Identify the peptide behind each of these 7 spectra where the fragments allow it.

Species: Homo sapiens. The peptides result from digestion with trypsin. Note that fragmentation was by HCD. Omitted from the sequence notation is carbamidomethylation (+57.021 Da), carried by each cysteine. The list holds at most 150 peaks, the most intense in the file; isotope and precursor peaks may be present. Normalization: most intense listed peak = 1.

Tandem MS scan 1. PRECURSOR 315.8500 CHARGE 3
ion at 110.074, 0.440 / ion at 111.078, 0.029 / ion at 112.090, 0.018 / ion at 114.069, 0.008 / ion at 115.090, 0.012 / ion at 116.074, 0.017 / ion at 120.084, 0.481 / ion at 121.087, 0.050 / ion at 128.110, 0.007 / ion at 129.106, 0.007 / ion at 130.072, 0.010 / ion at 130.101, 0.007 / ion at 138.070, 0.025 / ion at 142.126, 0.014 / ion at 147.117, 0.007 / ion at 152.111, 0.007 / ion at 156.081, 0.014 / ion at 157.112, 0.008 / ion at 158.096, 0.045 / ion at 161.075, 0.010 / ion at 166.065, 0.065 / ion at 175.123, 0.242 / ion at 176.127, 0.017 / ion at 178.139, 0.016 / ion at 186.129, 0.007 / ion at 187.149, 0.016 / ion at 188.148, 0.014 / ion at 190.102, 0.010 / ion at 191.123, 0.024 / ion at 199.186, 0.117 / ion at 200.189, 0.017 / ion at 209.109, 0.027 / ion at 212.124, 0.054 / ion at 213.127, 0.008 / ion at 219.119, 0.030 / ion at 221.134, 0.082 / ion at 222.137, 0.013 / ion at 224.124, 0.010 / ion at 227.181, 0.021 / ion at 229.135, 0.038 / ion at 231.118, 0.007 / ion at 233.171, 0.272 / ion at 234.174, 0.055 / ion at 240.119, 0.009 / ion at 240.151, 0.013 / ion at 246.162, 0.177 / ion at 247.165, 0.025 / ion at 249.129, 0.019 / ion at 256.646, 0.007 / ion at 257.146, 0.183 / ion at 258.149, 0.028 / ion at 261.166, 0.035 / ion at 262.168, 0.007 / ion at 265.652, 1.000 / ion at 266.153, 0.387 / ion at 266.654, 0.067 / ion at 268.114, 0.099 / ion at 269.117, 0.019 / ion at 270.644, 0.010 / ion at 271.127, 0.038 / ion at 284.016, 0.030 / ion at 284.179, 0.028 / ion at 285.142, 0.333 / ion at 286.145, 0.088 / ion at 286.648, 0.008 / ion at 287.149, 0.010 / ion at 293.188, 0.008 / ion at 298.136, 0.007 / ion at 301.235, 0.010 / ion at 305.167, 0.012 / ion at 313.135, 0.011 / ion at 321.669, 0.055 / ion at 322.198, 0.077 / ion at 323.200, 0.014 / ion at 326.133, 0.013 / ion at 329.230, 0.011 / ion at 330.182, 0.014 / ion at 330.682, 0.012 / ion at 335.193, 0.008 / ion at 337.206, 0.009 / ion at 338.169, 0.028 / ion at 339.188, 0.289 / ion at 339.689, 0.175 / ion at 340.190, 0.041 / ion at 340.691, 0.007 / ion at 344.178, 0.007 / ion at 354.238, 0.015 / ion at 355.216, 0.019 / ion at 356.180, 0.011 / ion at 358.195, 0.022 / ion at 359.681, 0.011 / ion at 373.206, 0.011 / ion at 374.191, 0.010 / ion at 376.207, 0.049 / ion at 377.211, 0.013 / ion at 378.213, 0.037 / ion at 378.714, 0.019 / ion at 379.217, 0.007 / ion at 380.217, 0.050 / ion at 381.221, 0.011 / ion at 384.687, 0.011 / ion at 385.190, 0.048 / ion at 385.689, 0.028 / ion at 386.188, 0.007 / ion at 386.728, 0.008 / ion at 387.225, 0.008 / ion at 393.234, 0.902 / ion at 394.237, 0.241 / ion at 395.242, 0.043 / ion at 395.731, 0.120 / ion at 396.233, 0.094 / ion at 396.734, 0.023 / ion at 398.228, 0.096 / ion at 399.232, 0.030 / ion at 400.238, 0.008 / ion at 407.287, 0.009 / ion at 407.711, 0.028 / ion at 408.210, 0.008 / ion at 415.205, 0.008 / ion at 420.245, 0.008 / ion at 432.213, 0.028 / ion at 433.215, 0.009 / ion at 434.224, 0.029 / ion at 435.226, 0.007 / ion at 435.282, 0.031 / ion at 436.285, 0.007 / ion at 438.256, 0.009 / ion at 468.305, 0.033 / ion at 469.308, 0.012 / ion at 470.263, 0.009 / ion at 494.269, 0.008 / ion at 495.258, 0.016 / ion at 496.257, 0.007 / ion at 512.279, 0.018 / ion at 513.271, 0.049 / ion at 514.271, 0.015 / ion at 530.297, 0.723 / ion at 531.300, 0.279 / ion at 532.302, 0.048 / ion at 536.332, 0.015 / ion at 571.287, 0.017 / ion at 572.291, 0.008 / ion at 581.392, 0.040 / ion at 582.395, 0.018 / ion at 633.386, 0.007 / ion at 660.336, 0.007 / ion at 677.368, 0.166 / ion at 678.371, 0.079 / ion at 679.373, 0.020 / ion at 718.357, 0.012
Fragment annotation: 660.336 [y5-NH3]
Plausible peptides:
- (+42.01)-ILFHFAR (0.60)

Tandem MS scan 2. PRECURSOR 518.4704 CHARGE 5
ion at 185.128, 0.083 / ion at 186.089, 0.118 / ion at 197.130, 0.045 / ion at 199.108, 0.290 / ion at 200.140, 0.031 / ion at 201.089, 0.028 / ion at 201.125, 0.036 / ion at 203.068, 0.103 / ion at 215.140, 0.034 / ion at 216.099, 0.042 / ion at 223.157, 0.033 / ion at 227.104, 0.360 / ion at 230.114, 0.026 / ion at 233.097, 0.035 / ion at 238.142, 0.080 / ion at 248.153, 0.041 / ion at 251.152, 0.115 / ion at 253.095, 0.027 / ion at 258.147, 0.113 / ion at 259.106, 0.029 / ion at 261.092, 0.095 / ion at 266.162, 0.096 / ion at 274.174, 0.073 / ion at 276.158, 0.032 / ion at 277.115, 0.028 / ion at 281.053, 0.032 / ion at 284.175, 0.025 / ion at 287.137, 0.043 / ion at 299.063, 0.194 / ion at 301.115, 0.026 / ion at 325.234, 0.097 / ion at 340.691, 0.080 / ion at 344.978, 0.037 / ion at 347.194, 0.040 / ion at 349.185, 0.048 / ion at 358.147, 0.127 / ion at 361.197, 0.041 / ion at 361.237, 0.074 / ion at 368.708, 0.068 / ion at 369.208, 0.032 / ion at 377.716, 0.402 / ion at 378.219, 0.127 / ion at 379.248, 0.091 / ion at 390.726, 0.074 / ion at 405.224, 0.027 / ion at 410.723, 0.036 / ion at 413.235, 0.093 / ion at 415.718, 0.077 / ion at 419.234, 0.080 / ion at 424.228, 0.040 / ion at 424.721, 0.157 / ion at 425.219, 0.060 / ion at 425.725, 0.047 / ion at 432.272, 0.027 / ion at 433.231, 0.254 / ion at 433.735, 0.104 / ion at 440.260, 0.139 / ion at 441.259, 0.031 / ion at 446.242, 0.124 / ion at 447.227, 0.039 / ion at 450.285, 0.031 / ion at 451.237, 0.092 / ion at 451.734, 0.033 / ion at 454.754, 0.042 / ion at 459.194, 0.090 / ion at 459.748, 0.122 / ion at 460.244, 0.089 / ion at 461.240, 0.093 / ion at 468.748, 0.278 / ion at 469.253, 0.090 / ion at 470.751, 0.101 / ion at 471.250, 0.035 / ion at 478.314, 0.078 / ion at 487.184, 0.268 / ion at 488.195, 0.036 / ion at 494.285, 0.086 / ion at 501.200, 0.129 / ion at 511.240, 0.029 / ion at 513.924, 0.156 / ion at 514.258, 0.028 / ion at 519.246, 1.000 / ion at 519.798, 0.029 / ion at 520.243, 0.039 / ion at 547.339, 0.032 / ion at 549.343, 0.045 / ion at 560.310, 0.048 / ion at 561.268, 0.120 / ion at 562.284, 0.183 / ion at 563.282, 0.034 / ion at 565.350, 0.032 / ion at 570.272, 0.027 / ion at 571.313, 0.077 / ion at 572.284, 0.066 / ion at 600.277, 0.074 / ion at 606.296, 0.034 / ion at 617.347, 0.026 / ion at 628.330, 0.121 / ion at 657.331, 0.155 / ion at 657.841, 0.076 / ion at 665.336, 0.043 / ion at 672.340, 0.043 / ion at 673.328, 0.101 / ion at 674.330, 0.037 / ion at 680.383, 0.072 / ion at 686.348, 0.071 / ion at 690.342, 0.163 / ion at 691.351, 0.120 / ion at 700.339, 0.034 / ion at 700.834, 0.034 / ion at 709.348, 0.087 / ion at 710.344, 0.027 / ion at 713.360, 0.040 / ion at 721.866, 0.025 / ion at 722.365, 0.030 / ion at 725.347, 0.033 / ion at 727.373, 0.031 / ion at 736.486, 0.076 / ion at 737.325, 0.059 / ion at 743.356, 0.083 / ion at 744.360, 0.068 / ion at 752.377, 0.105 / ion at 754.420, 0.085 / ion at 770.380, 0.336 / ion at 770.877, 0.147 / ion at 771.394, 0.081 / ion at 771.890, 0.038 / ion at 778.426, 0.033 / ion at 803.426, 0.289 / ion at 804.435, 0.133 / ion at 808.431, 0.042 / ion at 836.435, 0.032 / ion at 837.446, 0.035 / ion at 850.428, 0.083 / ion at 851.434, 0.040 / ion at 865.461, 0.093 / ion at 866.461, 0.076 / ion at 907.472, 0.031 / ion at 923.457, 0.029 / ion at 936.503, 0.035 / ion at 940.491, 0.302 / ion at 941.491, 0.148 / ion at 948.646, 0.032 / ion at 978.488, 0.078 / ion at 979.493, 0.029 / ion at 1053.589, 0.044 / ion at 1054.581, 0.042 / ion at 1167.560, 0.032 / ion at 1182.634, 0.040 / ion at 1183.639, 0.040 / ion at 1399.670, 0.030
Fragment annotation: 276.158 [y2 +EK]; 347.194 [y3 +A]; 461.240 [y4 +N]; 562.284 [y5 +T]; 690.342 [y6 +Q]; 803.426 [y7 +L]; 940.491 [y8 +H]; 470.751 [y8^2+]; 1053.589 [y9 +I]; 1182.634 [y10 +E]; 657.331 [y11^2+ +M]; 721.866 [y12^2+ +E]; 770.380 [y13^2+ +P]; 513.924 [y13^3+]; 266.162 [b2 +HK]; 379.248 [b3 +L]; 478.314 [b4 +V]; 565.350 [b5 +S]; 680.383 [b6 +D]; 340.691 [b6^2+]; 865.461 [b8 +GQ]; 433.231 [b8^2+]; 936.503 [b9 +A]; 468.748 [b9^2+]; 258.147 [y2-H2O]; 672.340 [y6-H2O]; 673.328 [y6-NH3]; 923.457 [y8-NH3]; 248.153 [b2-H2O]; 361.237 [b3-H2O]; 547.339 [b5-H2O]; 274.174 [b5-H2O^2+]; 424.228 [b8-H2O^2+]; 424.721 [b8-NH3^2+]; 459.748 [b9-H2O^2+]; 287.137 [internal TNA]; 301.115 [internal DGQ]; 358.147 [internal PEM]; 511.240 [internal MEIH]; 600.277 [internal PEMEI]; 425.219 [b8-NH3^2+ isotope]; 433.735 [b8^2+ isotope]; 469.253 [b9^2+ isotope]; 471.250 [y8^2+ isotope]; 514.258 [y13^3+ isotope]; 563.282 [y5 isotope]; 674.330 [y6-NH3 isotope]; 691.351 [y6 isotope]; 722.365 [y12^2+ isotope]; 770.877 [y13^2+ isotope]; 804.435 [y7 isotope]; 866.461 [b8 isotope]; 941.491 [y8 isotope]; 1183.639 [y10 isotope]
Plausible peptides:
- HKLVSDGQALPEMEIHLQTNAEK (0.99)

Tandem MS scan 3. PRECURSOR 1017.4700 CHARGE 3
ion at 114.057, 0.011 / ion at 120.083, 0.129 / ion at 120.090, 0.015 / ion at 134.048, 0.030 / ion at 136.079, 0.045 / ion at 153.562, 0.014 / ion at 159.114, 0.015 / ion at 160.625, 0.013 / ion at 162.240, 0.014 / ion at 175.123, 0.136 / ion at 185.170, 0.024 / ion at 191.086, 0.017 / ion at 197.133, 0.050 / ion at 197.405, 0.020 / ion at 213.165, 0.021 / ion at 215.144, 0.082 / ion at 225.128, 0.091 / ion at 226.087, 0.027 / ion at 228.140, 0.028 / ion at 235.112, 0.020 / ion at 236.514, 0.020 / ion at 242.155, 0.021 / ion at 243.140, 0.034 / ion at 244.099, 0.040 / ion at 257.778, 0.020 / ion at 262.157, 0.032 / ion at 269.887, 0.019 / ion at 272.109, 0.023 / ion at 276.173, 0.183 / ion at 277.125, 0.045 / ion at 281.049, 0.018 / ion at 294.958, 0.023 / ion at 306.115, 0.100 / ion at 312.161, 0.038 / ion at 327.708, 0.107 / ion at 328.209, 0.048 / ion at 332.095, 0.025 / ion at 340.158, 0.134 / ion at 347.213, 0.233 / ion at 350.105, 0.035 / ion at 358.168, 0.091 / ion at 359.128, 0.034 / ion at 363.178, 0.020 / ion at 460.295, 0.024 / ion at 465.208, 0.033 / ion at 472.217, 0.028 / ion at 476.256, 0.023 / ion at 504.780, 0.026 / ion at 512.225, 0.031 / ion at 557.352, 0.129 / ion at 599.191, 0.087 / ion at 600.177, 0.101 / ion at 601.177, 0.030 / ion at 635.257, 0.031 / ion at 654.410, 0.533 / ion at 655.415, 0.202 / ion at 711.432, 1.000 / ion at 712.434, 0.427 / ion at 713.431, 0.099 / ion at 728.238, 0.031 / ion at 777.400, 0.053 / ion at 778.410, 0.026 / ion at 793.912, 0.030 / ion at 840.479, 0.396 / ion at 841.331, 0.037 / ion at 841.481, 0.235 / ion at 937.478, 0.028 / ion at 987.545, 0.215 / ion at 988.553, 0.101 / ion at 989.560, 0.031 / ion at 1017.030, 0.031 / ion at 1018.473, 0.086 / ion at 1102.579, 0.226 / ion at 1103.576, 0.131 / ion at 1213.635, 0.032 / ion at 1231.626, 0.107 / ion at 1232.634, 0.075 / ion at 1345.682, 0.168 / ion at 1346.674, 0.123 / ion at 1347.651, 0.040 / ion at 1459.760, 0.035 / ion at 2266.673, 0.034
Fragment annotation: 460.295 [y4]; 557.352 [y5 +P]; 987.545 [y9]; 120.083 [imm(F)]; 988.553 [y9 isotope]; 989.560 [y9 2nd isotope]
Plausible peptides:
- (+42.01)-ELDWASINGFCEQLNEDFEGPPLATR (0.60)
- APEYSTPEIYQIM(+15.99)LDCWHRDPKER (0.15)

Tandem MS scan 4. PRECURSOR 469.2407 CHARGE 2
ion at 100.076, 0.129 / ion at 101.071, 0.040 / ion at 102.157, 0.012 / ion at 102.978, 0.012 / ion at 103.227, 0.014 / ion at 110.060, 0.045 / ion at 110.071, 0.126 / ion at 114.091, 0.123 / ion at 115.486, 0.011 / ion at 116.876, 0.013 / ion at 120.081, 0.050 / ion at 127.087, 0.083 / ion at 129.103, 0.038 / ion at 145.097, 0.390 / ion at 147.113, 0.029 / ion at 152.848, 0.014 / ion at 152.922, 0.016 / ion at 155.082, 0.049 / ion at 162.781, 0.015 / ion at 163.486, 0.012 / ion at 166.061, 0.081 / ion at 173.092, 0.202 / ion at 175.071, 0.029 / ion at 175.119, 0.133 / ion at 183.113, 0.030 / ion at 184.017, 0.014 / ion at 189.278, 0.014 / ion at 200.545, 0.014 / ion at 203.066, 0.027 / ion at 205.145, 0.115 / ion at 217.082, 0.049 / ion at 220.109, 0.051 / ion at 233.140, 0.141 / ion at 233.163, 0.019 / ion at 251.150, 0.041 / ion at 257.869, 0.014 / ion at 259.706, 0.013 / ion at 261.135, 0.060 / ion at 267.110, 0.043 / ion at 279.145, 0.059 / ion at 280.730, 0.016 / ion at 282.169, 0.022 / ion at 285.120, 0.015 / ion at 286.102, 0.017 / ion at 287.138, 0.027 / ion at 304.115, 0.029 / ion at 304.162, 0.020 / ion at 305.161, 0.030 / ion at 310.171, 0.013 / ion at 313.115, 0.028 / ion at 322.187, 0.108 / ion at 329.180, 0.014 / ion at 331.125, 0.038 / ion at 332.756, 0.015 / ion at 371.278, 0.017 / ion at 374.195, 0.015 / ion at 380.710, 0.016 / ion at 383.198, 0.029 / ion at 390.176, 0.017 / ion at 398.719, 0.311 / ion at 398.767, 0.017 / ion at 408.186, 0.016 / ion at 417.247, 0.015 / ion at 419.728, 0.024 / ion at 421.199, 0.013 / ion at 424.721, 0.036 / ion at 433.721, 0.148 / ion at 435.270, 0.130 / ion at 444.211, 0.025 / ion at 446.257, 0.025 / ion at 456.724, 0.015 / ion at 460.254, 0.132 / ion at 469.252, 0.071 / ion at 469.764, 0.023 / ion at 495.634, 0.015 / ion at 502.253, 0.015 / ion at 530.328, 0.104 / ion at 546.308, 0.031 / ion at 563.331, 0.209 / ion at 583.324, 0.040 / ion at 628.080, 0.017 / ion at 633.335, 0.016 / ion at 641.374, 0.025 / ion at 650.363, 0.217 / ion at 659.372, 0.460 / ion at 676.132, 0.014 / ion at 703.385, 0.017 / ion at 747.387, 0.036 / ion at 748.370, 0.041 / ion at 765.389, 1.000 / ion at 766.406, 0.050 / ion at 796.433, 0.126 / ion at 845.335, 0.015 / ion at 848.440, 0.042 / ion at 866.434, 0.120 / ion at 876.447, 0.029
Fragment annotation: 175.119 [y1 +R]; 322.187 [y2 +F]; 435.270 [y3 +L]; 563.331 [y4 +Q]; 282.169 [y4^2+]; 650.363 [y5 +S]; 765.389 [y6 +N(+0.98)]; 383.198 [y6^2+]; 866.434 [y7 +T]; 433.721 [y7^2+]; 173.092 [b2 +AT]; 305.161 [y2-NH3]; 546.308 [y4-NH3]; 633.335 [y5-NH3]; 748.370 [y6-NH3]; 374.195 [y6-H2O^2+]; 424.721 [y7-H2O^2+]; 155.082 [b2-H2O]; 145.097 [a2]; 175.071 [internal N(+0.98)S-CO]; 203.066 [internal N(+0.98)S]; 217.082 [internal TN(+0.98)]; 286.102 [internal TN(+0.98)S-H2O]; 304.115 [internal TN(+0.98)S]; 313.115 [internal N(+0.98)SQ-H2O]; 329.180 [internal SQL]; 331.125 [internal N(+0.98)SQ]; 444.211 [internal N(+0.98)SQL]; 101.071 [imm(Q)]; 120.081 [imm(F)]
Plausible peptides:
- ATN(+0.98)SQLFR (0.99)

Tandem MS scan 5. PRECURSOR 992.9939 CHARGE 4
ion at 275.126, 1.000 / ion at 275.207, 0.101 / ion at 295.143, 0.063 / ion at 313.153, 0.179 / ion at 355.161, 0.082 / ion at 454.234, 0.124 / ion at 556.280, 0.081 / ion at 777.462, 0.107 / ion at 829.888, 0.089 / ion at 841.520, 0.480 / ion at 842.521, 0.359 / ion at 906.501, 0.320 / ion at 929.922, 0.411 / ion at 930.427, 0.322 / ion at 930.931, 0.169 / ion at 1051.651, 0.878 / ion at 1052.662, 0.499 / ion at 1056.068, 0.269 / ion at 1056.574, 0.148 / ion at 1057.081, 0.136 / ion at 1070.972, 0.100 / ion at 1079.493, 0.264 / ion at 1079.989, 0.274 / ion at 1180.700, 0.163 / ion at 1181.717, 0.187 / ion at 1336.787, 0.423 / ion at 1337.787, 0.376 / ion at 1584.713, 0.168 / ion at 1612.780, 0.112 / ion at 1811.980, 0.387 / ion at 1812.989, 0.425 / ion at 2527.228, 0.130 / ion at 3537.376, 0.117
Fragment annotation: 275.207 [y2 +KK]; 841.520 [y7]; 1051.651 [y9 +PL]; 1180.700 [y10 +E]; 1336.787 [y12 +GV]; 1811.980 [y16]; 906.501 [y16^2+]; 1056.068 [y19^2+ +PAM]; 275.126 [b2 +HH]; 829.888 [b16^2+]; 929.922 [b18^2+ +AE]; 1079.493 [b21^2+ +PAM]; 1070.972 [b21-NH3^2+]; 295.143 [internal PNT-H2O]; 313.153 [internal PNT]; 355.161 [internal PQE]; 454.234 [internal PQEV]; 842.521 [y7 isotope]; 930.427 [b18^2+ isotope]; 930.931 [b18^2+ 2nd isotope]; 1052.662 [y9 isotope]; 1056.574 [y19^2+ isotope]; 1057.081 [y19^2+ 2nd isotope]; 1079.989 [b21^2+ isotope]; 1337.787 [y12 isotope]; 1812.989 [y16 isotope]
Plausible peptides:
- HHPSNKEEEGLANGSAAEPAMPNTYGVEPLPQEVLKK (0.90)

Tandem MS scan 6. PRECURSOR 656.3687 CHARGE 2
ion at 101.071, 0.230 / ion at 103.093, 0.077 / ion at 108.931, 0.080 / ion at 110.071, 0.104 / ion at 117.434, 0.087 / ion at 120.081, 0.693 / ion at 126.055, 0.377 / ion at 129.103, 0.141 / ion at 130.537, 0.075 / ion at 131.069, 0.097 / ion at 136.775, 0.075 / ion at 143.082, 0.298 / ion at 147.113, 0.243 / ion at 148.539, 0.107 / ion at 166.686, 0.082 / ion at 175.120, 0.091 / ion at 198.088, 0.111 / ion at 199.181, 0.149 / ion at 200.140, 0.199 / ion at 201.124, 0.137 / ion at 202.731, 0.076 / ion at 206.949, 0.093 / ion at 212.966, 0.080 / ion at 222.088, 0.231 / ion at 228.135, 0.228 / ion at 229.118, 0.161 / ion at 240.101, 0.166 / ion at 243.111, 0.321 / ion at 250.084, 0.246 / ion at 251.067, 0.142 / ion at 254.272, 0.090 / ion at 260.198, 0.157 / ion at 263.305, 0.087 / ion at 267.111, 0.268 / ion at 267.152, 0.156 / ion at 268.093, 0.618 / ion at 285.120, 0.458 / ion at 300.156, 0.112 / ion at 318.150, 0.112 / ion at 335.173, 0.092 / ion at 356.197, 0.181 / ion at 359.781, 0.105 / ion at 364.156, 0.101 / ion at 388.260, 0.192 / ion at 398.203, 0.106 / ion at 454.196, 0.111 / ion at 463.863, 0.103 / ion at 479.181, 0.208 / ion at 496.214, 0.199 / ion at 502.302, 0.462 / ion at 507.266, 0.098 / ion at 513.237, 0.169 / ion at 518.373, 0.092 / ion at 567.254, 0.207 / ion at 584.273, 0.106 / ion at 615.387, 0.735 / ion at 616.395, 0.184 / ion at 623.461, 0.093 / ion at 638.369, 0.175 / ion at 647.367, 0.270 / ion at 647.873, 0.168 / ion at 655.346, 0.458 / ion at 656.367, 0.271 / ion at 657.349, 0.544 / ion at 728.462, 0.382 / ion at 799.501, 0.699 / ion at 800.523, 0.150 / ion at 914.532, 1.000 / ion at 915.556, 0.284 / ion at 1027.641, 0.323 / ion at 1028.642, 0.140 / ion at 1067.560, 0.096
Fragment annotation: 147.113 [y1 +K]; 260.198 [y2 +L]; 388.260 [y3 +Q]; 502.302 [y4 +N]; 615.387 [y5 +L]; 728.462 [y6 +L]; 799.501 [y7 +A]; 914.532 [y8 +D]; 285.120 [b2 +(+42.01)-QN]; 398.203 [b3 +L]; 513.237 [b4 +D]; 584.273 [b5 +A]; 129.103 [y1-H2O]; 267.111 [b2-H2O]; 268.093 [b2-NH3]; 496.214 [b4-NH3]; 567.254 [b5-NH3]; 143.082 [a1]; 647.367 [precursor-H2O^2+]; 656.367 [precursor^2+]; 200.140 [internal NL-CO]; 201.124 [internal LD-CO]; 228.135 [internal NL]; 229.118 [internal LD]; 243.111 [internal NQ]; 300.156 [internal LDA]; 356.197 [internal LNQ]; 101.071 [imm(Q)]; 616.395 [y5 isotope]; 647.873 [precursor-H2O^2+ isotope]
Plausible peptides:
- (+42.01)-QNLDALLNQLK (0.99)

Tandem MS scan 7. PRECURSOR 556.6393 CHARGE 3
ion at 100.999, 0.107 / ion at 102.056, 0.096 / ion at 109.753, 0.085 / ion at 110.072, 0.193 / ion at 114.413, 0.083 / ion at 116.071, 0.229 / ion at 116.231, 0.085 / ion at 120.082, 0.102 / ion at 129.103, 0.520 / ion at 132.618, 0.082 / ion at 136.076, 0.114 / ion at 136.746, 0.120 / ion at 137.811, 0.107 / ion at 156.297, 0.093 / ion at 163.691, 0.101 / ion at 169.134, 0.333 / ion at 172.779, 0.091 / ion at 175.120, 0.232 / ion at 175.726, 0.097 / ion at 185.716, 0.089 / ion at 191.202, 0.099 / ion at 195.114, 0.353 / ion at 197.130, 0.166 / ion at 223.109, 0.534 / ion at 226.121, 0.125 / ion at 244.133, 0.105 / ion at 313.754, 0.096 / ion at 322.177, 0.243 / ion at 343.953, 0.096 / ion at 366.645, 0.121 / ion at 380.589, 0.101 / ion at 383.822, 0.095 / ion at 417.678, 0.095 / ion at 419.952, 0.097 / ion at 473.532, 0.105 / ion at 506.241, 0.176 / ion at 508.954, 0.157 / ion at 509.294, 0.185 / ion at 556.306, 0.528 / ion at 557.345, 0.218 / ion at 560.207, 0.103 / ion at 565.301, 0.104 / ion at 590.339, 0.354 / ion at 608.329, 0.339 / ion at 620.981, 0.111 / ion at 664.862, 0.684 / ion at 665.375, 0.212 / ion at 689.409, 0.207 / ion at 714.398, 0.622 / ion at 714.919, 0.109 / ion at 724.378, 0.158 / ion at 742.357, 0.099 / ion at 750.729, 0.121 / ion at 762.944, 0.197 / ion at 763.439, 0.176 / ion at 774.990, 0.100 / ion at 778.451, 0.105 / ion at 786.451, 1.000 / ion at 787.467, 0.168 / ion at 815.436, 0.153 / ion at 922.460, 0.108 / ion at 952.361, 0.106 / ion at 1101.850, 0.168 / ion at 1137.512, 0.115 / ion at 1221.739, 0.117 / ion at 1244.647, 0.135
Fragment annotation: 175.120 [y1 +R]; 786.451 [y7]; 608.329 [y11^2+]; 664.862 [y12^2+ +I]; 714.398 [y13^2+ +V]; 508.954 [y14^3+ +P]; 223.109 [b2-H2O]; 322.177 [b3-H2O]; 116.071 [a1]
Plausible peptides:
- (+42.01)-TPVIDADKPVSSQLR (0.90)